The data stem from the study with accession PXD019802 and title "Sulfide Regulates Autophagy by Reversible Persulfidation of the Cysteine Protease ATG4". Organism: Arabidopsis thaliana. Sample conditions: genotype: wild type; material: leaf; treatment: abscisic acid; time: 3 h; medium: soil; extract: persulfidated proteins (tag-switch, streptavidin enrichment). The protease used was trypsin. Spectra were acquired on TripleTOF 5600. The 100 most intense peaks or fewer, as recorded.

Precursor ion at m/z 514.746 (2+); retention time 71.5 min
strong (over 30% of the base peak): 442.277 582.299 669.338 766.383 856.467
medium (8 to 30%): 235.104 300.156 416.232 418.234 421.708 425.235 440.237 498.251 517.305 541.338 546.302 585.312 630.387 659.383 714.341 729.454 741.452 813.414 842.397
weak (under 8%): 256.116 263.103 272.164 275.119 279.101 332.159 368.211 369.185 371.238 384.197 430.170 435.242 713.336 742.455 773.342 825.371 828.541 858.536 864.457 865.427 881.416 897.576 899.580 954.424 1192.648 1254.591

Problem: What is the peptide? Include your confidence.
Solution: FDPSFYPR - 99%

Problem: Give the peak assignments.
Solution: y3 (435.242); y4 (582.299); y5 (669.338); y6 (766.383); y7 (881.416); b2 (263.103); a2 (235.104); a3 (332.159)

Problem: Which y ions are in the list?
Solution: y3, y4, y5, y6 and y7.